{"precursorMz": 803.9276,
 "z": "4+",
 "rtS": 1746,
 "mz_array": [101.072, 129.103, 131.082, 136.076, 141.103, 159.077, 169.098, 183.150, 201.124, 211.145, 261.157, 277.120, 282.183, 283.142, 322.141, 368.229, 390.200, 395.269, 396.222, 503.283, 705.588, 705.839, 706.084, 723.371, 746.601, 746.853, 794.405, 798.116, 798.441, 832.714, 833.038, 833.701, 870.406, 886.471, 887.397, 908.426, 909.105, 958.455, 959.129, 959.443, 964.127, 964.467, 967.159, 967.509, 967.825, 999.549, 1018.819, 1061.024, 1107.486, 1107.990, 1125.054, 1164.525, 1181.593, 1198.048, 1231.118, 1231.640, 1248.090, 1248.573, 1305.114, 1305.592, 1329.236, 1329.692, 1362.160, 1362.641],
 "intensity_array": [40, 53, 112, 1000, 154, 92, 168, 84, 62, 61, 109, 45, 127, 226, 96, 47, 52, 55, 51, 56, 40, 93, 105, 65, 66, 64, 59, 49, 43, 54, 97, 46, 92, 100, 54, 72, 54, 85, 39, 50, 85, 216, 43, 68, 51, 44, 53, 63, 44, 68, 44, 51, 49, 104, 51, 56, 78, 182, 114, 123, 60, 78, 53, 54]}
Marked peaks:
m/z 1061.024: y18^2+
m/z 1125.054: y19^2+ +Q
m/z 1181.593: y20^2+ +I
m/z 1231.118: y21^2+ +V
m/z 886.471: y23^3+ +PV
m/z 967.159: y27^3+
m/z 201.124: b2 +VT
m/z 101.072: Imm-Q
Putative peptide: VTIGGGAPVVIQSMTNTDTRDPEKTLDQIR - 60%
Measured neutral mass: 3211.681 Da

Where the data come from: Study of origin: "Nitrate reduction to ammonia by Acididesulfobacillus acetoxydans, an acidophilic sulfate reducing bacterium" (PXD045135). Sample species: Acididesulfobacillus acetoxydans. Conditions of this sample: strain: DSM 29876; material: cells; medium: anoxic basal medium with glycerol and yeast extract; time: mid-exponential phase; treatment: nitrate as electron acceptor (20 mM nitrate). Protease: trypsin. Fragmentation by HCD; spectra measured on Orbitrap Exploris 480.